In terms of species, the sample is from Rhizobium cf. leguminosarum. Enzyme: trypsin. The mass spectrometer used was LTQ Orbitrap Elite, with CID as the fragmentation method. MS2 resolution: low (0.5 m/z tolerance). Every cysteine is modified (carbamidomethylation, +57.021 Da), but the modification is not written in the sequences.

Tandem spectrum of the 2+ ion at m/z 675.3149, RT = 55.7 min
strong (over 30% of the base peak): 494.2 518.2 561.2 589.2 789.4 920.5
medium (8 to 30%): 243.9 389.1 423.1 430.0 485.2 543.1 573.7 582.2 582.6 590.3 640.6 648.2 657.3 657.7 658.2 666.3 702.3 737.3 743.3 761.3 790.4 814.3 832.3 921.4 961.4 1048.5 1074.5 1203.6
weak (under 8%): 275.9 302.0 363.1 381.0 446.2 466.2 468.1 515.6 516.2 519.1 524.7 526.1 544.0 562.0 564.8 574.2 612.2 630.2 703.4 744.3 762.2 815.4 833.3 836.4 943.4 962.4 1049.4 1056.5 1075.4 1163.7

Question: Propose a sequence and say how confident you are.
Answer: DADQMSIAEIEK
Confidence: near certain, 99%

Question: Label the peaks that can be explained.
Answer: 302.0 is b3, 389.1 is y3, 430.0 is b4, 518.2 is y4, 519.1 is y4 13C, 524.7 is y9²⁺, 543.1 is b5-H2O, 561.2 is b5, 562.0 is b5 13C, 582.2 is y10²⁺, 589.2 is y5, 590.3 is y5 13C, 630.2 is b6-H2O, 648.2 is b6, 666.3 is precursor-H2O²⁺, 702.3 is y6, 703.4 is y6 13C, 743.3 is b7-H2O, 761.3 is b7, 762.2 is b7 13C, 789.4 is y7, 790.4 is y7 13C, 814.3 is b8-H2O, 832.3 is b8, 833.3 is b8 13C, 920.5 is y8, 921.4 is y8 13C, 943.4 is b9-H2O, 961.4 is b9, 962.4 is b9 13C, 1048.5 is y9, 1049.4 is y9 13C, 1056.5 is b10-H2O, 1074.5 is b10, 1075.4 is b10 13C, 1163.7 is y10, 1203.6 is b11